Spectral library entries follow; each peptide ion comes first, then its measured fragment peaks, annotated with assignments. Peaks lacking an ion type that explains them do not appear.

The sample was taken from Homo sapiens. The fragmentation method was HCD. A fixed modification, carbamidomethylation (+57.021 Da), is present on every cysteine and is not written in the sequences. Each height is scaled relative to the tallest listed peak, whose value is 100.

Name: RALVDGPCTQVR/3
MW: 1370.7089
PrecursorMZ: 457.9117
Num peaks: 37
112.087 3 imm. R-NH3
127.087 9 GP-CO internal
133.043 5 imm. C(cam)
155.082 6 GP internal
157.109 4 y1-H2O
157.134 5 AL-CO internal
158.093 6 y1-NH3
175.119 31 y1
185.129 4 AL internal
211.120 4 b2-NH3
215.103 5 VD internal
228.147 5 b2
230.095 4 PC-CO internal
230.114 8 TQ internal
257.161 6 y2-NH3
258.090 6 PC internal
274.188 20 y2
313.235 10 a3
341.230 45 b3
384.235 3 y3-H2O
385.219 7 y3-NH3
402.247 28 y3
412.304 15 a4
440.299 42 b4
485.286 4 y4-H2O
503.295 100 y4
538.302 5 b5-NH3
555.324 59 b5
584.354 7 a6
594.337 73 b6-H2O
612.347 93 b6
645.314 4 y5-H2O
646.299 10 y5-NH3
663.325 79 y5
760.382 19 y6
817.401 8 y7
932.429 4 y8
Est. probability: 99%

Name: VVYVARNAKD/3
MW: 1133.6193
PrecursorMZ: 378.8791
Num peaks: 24
112.086 1 imm. R-NH3
134.045 3 y1
136.075 83 imm. Y
171.112 2 VA internal
171.149 93 a2
199.144 17 b2
200.139 2 AK internal
235.144 100 VY-CO internal
245.111 3 y2-NH3
262.140 8 y2
263.138 32 VY internal
337.682 3 y6(2+)
387.215 19 y7(2+)
413.223 2 ARNA internal
459.738 2 y8-H2O(2+)
460.235 10 y8-NH3(2+)
468.747 74 y8(2+)
518.283 22 y9(2+)
603.321 4 y5
657.337 9 y6-NH3
674.356 68 y6
756.405 2 y7-NH3
773.423 38 y7
936.482 4 y8
Est. probability: 99%

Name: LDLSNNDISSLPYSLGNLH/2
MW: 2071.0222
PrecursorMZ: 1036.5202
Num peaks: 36
110.072 5 imm. H
156.077 17 y1
201.123 7 a2
202.082 3 SN internal
229.118 9 b2
269.160 4 y2
342.204 5 b3
344.120 4 NND internal
383.203 4 y3
411.224 3 b4-H2O
429.231 3 b4
431.150 10 SNND internal
440.226 22 y4
553.312 11 y5
640.348 17 y6
657.320 5 b6
754.332 5 b7-H2O
755.323 12 b7-NH3
772.349 12 b7
803.403 4 y7
868.411 6 b8-NH3
882.443 4 y8-H2O
883.437 11 y8-NH3
885.438 5 b8
900.458 100 y8
1013.541 11 y9
1041.485 3 b10-H2O
1100.579 12 y10
1155.572 3 b11-NH3
1169.597 3 y11-H2O
1170.574 7 y11-NH3
1172.588 3 b11
1187.606 37 y11
1300.696 9 y12
1415.700 5 y13
1529.757 4 y14
Est. probability: 99%

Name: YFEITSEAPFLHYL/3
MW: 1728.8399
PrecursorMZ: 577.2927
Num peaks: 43
110.073 45 imm. H
120.083 36 imm. F
136.078 100 imm. Y
171.079 6 TS-H2O internal
189.090 11 TS internal
197.131 8 IT-H2O internal
199.074 21 SE-H2O internal
215.142 19 IT internal
217.085 18 SE internal
217.137 21 PF-CO internal
223.159 12 LH-CO internal
243.137 7 EI internal
245.132 26 PF internal
249.127 6 FE-CO internal
251.154 32 LH internal
273.139 19 HY-CO internal
277.123 32 FE internal
283.148 60 a2
288.123 7 SEA internal
295.170 21 y2
301.134 39 HY internal
311.143 40 b2
326.174 11 EIT-H2O internal
344.186 6 EIT internal
358.218 17 PFL internal
390.211 9 FEI internal
395.227 22 y6(2+)
398.225 35 FLH internal
414.219 19 y3-H2O
432.231 63 y3
440.188 52 b3
495.279 64 PFLH internal
545.317 20 y4
553.275 13 b4
561.292 10 FLHY internal
636.310 6 b5-H2O
654.323 9 b5
658.343 39 PFLHY internal
692.387 27 y5
723.342 8 b6-H2O
789.441 82 y6
852.395 10 b7-H2O
860.480 12 y7
Est. probability: 99%